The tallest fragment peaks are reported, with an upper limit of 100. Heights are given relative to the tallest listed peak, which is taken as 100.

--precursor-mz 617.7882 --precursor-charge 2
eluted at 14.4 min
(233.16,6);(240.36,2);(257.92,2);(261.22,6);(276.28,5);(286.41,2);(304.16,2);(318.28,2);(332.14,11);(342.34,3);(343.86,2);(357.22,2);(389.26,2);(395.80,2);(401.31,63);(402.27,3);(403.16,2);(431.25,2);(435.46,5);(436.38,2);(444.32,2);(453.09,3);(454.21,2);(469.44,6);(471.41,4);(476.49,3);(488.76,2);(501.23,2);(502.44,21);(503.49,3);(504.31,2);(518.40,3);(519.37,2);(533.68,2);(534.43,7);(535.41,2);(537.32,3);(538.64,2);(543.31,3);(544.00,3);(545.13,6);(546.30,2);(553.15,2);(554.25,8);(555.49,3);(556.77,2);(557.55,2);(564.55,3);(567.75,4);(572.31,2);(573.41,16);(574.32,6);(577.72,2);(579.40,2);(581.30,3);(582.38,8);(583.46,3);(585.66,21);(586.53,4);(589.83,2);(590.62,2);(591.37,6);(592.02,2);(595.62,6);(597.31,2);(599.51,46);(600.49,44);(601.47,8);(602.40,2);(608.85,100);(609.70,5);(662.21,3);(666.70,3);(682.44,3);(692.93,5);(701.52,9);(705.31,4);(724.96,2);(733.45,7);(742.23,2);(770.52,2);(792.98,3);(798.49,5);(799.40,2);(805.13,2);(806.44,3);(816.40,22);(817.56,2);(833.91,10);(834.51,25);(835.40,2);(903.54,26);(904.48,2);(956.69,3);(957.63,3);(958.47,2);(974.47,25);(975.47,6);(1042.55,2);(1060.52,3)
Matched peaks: 233.16 a(2) | 261.22 b(2) | 332.14 b(3) | 401.31 y(3) | 402.27 y(3) M+1 | 502.44 y(4) | 503.49 y(4) M+1 | 534.43 b(5) | 535.41 b(5) M+1 | 573.41 y(5) | 574.32 y(5) M+1 | 608.85 parent-H2O++ | 701.52 y(6) | 733.45 b(7) | 798.49 y(7)-H2O | 816.40 y(7) | 834.51 b(8) | 835.40 b(8) M+1 | 903.54 y(8) | 904.48 y(8) M+1 | 974.47 y(9) | 975.47 y(9) M+1 | 1060.52 b(10)
Possible peptides: {"M[Oxidation]IASDQATPER": 0.99}
Modified residues: oxidation on M1 | Elemental formula: C49H83N15O20S | Precursor mass error: -3.3 ppm | Taxon: Magallana gigas | Residues whose order the peaks leave open: M1-I2, P9-E10

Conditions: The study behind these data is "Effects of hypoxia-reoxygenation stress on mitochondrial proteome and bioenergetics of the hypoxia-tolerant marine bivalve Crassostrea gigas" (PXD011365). The sample under study is from Magallana gigas. Sample details: material: gill mitochondria. The sample was digested using trypsin. How were the ions fragmented? By CID. The fragment scans are low resolution (about ±0.5 m/z).